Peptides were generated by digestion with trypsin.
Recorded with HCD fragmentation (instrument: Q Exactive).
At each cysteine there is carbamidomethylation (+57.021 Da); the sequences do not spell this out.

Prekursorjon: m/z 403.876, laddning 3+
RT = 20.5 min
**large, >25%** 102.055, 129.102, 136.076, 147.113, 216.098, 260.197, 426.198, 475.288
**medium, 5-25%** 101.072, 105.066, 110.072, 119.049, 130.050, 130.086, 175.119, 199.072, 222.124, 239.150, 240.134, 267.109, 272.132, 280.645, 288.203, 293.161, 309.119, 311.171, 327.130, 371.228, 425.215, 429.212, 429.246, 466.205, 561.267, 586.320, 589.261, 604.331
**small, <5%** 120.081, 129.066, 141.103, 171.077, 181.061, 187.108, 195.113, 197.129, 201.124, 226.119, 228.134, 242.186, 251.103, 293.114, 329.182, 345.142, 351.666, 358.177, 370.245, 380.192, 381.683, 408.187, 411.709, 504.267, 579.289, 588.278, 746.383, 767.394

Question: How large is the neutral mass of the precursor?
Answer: The neutral mass is 1208.606 Da, from (m/z − 1.00728) × 3.

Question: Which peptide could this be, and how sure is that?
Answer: QKADYESQIK (99%)

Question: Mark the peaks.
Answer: 101.072 a1 | 102.055 imm E | 120.081 b2-H2O(2+) | 129.102 y1-H2O | 130.086 y1-NH3 | 136.076 imm Y | 147.113 y1 | 216.098 SQ internal | 239.150 b2-H2O | 240.134 b2-NH3 | 242.186 y2-H2O | 260.197 y2 | 293.114 YE internal | 311.171 b3-NH3 | 327.130 ESQ-H2O internal | 329.182 SQI internal | 345.142 ESQ internal | 370.245 y3-H2O | 371.228 y3-NH3 | 425.215 b4-H2O | 426.198 b4-NH3 | 475.288 y4 | 586.320 y5-H2O | 588.278 b5-H2O | 589.261 b5-NH3 | 604.331 y5 | 767.394 y6

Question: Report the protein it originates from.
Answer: Paramyosin (A0A1I8JI03), residues 937 to 946 (other genes whose proteins hold it: 8).